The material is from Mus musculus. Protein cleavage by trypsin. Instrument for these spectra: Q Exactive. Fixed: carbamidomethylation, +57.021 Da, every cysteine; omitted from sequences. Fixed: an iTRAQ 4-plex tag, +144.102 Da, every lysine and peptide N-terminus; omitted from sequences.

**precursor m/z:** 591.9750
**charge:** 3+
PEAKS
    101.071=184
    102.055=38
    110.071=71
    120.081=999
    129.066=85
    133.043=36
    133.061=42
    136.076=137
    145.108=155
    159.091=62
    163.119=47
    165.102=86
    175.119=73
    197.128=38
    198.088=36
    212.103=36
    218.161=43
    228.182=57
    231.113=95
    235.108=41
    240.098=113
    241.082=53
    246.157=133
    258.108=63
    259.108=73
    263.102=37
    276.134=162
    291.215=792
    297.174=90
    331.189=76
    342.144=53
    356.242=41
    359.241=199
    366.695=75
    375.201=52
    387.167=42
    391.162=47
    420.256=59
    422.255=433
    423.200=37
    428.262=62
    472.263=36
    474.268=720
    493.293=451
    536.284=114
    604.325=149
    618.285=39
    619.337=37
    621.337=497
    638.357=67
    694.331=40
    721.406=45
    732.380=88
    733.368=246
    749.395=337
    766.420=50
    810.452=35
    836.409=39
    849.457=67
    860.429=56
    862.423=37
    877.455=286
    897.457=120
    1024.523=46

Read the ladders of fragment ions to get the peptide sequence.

The 3+ precursor at m/z 591.9750 corresponds to a neutral mass of 1772.903 Da.

With water plus a proton (19.018) as the starting point, the y ladder from the C-terminus reads:
y1 291.215: +272.197 = K(+144.10)
y2 422.255: +131.040 = M
y3 493.293: +71.038 = A
y? 897.457: +404.164 = an unread stretch
MH+ minus the last y ion: 876.45 = an unread stretch

The b series goes from the N-terminus, and its starting value is a proton (1.007):
b1 246.157: +245.150 = T with the terminal +144.10
b2 359.241: +113.084 = L/I
b3 474.268: +115.027 = tentatively D
b4 621.337: +147.069 = F
b5 749.395: +128.058 = Q
b6 877.455: +128.060 = Q
b7 1024.523: +147.068 = F

From b 1024.523, y 493.293 and the neutral mass: 257.10 = tentatively A + W, or C(+57.02) + P, or E + Q, order unknown

Reading, N- to C-terminus: TL{115.027}FQQF{257.10}AMK (unresolved stretches are given as masses). Any L could be I.

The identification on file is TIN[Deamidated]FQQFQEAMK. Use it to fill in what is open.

115.027 = N[Deamidated] (calculated 115.027)
257.10 = QE (calculated 257.101)
Whole peptide: calculated 1772.901 Da, measured 1772.903.

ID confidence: 0.99
Labelled peaks: 101.07 = Q immonium, 102.06 = E immonium, 120.08 = F immonium, 145.11 = cleaved tag, 218.16 = a1, 235.11 = internal N[Deamidated]F-CO, 240.10 = internal QE-H2O, 246.16 = b1, 258.11 = internal QE, 263.10 = internal N[Deamidated]F, 276.13 = internal FQ, 291.22 = y1, 359.24 = b2, 366.70 = y5-H2O 2+, 391.16 = internal N[Deamidated]FQ, 422.26 = y2, 474.27 = b3, 493.29 = y3, 604.33 = y4-H2O, 621.34 = b4, 733.37 = y5-NH3, 749.40 = b5, 849.46 = a6, 860.43 = b6-NH3, 877.46 = b6, 897.46 = y6, 1024.52 = b7